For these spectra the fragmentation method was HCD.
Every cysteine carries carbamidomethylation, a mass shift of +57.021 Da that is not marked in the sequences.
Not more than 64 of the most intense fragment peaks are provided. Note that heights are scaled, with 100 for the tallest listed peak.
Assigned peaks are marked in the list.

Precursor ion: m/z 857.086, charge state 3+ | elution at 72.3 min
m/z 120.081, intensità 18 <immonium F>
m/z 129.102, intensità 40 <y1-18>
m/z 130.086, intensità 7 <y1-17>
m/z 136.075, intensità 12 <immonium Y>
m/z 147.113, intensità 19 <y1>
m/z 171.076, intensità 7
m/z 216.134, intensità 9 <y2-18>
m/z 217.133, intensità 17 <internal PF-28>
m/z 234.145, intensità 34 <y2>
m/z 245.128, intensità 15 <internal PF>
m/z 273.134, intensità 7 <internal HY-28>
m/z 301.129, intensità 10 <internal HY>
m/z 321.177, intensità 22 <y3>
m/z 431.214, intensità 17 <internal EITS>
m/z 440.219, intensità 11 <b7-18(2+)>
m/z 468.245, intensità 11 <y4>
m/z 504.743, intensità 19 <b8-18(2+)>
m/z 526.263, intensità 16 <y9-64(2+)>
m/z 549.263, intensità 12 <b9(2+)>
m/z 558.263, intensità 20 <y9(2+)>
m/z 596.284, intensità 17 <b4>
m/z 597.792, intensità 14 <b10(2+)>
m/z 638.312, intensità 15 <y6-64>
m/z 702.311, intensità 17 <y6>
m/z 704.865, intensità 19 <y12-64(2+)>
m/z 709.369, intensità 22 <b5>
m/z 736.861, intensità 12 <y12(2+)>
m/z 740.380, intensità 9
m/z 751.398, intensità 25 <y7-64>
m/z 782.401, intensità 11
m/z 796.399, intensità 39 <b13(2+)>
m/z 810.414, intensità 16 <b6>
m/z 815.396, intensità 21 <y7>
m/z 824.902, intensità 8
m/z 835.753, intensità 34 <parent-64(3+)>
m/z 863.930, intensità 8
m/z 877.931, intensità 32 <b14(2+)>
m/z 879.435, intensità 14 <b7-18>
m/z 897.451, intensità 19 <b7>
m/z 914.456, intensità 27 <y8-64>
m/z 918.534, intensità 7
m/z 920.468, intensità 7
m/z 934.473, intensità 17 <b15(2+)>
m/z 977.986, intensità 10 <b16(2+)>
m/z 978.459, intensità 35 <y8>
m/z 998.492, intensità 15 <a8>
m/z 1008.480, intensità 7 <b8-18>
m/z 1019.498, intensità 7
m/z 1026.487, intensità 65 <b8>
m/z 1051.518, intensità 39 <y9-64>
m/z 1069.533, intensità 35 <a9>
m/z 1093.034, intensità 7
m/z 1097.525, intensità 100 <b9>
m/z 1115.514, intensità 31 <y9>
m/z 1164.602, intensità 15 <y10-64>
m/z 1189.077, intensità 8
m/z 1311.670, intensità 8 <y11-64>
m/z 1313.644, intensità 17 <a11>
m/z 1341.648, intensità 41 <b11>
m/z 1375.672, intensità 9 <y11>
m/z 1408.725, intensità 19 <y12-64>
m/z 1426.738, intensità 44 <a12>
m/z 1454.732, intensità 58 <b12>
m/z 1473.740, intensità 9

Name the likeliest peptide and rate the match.
RYFEITSEAPFLHYLSM(ox)FSSK
Estimated confidence: secure
Not ruled out: none close

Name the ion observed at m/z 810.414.
That peak, m/z 810.414, is b6: the first 6 residues (RYFEIT), charge 1+.

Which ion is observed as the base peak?
m/z 1097.525 is labelled b9, which refers to the first 9 residues (RYFEITSEA), charge 1+.

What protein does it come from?
Coronin-1A (CORO1A, P31146), residues 293 to 313.

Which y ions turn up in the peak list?
y1, y2, y3, y4, y6, y7, y8, y9, y11 and y12.